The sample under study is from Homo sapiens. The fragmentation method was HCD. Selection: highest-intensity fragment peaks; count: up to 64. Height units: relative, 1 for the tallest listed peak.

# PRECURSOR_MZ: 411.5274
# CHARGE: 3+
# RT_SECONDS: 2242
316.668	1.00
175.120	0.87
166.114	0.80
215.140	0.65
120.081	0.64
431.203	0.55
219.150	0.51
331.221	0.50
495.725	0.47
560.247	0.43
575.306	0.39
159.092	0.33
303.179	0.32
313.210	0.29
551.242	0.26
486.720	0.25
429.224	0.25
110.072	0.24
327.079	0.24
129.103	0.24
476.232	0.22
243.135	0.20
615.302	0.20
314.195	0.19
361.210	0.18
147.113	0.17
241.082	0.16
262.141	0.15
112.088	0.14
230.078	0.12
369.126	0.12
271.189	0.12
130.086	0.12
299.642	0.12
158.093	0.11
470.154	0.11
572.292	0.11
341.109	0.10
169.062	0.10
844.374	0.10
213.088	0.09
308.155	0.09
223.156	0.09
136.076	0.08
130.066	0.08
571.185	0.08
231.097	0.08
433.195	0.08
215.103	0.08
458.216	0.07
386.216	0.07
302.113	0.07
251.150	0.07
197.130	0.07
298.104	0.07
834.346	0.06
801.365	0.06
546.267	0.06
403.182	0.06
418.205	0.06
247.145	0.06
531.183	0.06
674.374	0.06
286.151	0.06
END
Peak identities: 175.120 -> y1 +R, 331.221 -> y2 +R, 166.114 -> y2 2+, 316.668 -> y4 2+ +WD, 431.203 -> y7 2+ +GGD, 495.725 -> y8 2+ +E, 560.247 -> y9 2+ +E, 243.135 -> b2 +IE, 158.093 -> y1-NH3, 313.210 -> y2-H2O, 314.195 -> y2-NH3, 429.224 -> y3-NH3, 615.302 -> y4-NH3, 308.155 -> y4-NH3 2+, 844.374 -> y7-NH3, 486.720 -> y8-H2O 2+, 551.242 -> y9-H2O 2+, 215.140 -> a2, 230.078 -> internal GGD, 302.113 -> internal DW, 458.216 -> internal WDR, 112.088 -> imm(R-NH3), 159.092 -> imm(W)
Shortlist:
* IEEGGDWDRR (0.99)
Theoretical neutral mass: 1231.5582 Da
Intensity explained: 58%
Species: Homo sapiens
Precursor neutral mass: 1231.560 Da